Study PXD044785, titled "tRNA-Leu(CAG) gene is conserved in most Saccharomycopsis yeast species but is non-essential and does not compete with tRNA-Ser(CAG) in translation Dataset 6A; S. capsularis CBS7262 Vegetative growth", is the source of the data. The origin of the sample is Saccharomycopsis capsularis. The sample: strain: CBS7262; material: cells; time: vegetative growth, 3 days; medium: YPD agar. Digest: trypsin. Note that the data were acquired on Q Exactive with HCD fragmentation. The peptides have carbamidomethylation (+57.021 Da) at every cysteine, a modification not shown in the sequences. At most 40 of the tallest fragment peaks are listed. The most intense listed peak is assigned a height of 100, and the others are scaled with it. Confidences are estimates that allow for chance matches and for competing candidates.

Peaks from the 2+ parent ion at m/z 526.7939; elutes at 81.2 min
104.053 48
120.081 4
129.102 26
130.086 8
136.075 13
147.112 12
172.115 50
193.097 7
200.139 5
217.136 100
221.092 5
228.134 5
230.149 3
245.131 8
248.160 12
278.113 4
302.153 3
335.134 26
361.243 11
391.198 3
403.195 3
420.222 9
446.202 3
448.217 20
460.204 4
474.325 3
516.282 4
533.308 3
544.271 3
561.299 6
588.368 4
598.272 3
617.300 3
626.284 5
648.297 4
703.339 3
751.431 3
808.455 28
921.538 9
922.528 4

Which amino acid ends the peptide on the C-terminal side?
Lysine (K).

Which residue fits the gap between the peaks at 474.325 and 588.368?
With a residue mass of 114.043, asparagine (N) matches the gap of 114.043.

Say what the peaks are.
147.112 → y1 +K
248.160 → y2 +T
361.243 → y3 +I
474.325 → y4 +I
588.368 → y5 +N
751.431 → y6 +Y
808.455 → y7 +G
921.538 → y8 +L
245.131 → b2 +ML
302.153 → b3 +G
129.102 → y1-H2O
130.086 → y1-NH3
230.149 → y2-H2O
217.136 → a2
193.097 → int(GY-CO)
200.139 → int(NI-CO)
221.092 → int(GY)
228.134 → int(NI)
278.113 → int(YN)
335.134 → int(GYN)
391.198 → int(YNI)
448.217 → int(LGYN)
104.053 → M immonium
136.075 → Y immonium

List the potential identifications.
* MLGYNIITK (prob. 99%)

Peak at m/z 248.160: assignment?
m/z 248.160 is assigned as y2, that is, the last 2 residues (TK), charge 1+.